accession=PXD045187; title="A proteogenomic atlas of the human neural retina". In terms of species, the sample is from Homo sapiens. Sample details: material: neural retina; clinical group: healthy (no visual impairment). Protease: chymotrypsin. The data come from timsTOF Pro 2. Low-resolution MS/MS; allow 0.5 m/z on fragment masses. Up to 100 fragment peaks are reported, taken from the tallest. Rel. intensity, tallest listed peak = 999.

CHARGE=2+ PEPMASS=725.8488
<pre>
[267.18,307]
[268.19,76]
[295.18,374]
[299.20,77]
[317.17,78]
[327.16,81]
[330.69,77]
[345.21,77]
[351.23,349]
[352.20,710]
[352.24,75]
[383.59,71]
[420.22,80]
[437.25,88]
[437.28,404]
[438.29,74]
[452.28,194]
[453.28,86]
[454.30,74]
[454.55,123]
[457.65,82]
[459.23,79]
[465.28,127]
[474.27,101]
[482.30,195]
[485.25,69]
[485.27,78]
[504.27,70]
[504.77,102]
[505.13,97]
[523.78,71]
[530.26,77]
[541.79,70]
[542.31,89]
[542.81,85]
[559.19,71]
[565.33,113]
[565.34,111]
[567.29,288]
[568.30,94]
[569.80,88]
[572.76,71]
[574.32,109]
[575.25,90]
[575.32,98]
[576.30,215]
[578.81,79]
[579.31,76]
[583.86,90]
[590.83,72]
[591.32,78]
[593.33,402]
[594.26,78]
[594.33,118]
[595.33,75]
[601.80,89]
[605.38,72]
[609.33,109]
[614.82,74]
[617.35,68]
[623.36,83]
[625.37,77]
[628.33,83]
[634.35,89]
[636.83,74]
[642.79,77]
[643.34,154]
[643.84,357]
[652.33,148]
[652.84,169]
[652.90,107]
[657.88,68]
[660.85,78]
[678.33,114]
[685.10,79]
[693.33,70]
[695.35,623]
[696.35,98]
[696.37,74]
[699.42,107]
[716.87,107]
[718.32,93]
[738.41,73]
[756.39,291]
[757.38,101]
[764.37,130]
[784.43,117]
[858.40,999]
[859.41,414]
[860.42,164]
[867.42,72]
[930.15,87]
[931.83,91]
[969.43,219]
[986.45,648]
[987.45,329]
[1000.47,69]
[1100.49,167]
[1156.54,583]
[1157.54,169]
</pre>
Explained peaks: a2 (267.18); b2 (295.18); y3 (351.23); b3 (352.20); a4 (437.28); y4 (452.28); b4 (465.28); a5 (565.33); y5 (567.29); y5 iso1 (568.30); b5-NH3 (576.30); y10²⁺ (578.81); b5 (593.33); b5 iso1 (594.26); b11²⁺ or y11-H2O²⁺ (643.34); y11²⁺ (652.33); y6-NH3 (678.33); y6 (695.35); y6 iso1 (696.35); precursor-H2O²⁺ (716.87); b6-H2O (738.41); b6 (756.39); b6 iso1 (757.38); y7 (858.40); y7 iso1 (859.41); b7-NH3 (867.42); y8-NH3 (969.43); y8 (986.45); y8 iso1 (987.45); b9 (1100.49); y10 (1156.54); y10 iso1 (1157.54)
Shortlist:
1. FFGLQYQDTKGF | firm
Modifications: none
Calculated mass: 1449.6929 Da
Precursor error: -6.8 ppm
Share of listed intensity explained: 59%
Bond coverage: 9 of 11
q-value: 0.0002
Protein match: Moesin (MSN, P26038)
Residues: 44-55
Neutral mass: 1449.683 Da
Residues the ladder does not order: K10-F12